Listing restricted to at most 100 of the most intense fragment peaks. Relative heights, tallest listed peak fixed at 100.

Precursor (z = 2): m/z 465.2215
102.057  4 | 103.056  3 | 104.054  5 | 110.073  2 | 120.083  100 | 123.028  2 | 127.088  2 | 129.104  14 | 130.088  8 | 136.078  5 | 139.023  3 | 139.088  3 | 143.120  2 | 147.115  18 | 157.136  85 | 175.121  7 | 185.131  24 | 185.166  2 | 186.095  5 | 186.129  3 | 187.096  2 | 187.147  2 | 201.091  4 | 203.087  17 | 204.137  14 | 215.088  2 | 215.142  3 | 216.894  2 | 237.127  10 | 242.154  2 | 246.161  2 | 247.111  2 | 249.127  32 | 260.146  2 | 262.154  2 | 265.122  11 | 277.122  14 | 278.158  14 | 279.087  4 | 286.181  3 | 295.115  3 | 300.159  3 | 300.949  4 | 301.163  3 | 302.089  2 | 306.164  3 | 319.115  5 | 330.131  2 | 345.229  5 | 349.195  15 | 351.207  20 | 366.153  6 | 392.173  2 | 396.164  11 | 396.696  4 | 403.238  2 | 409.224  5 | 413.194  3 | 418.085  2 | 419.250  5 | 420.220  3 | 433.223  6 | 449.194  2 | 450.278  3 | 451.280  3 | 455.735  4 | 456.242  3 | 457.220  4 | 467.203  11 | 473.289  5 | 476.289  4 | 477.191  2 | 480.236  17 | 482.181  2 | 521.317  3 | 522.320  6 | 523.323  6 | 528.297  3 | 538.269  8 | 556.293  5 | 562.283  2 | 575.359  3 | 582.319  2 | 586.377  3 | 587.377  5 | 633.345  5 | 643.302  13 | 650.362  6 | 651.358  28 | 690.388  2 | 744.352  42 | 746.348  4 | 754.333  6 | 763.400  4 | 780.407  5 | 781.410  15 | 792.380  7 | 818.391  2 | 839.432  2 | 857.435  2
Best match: M[Oxidation]MLEFSR, possible / MM[Oxidation]LEFSR, unlikely
The fragments leave the site open.
Fragment assignments for the first candidate: 102.057 -> Imm-E, 104.054 -> Imm-M, 120.083 -> Imm-F, 175.121 -> y1+, 215.088 -> b2-CH4SO+, 262.154 -> y2+, 279.087 -> b2+, 392.173 -> b3+, 409.224 -> y3+, 433.223 -> precursor-CH4SO++, 457.220 -> b4-CH4SO+, 538.269 -> y4+, 633.345 -> y5-H2O+, 651.358 -> y5+
Probable second peptide in the scan: FEEAVFGK, 2+, precursor 463.74. Ions: 147.115 -> y1+, 204.137 -> y2+, 277.122 -> b2+, 351.207 -> y3+, 450.278 -> y4+, 521.317 -> y5+, 650.362 -> y6+

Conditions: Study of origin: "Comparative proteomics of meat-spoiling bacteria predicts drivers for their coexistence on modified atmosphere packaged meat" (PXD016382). Sample conditions: material: bacterial cells; medium: meat simulation medium; time: exponential growth phase. Digested with trypsin. Run on Q Exactive HF-X, fragmented with HCD.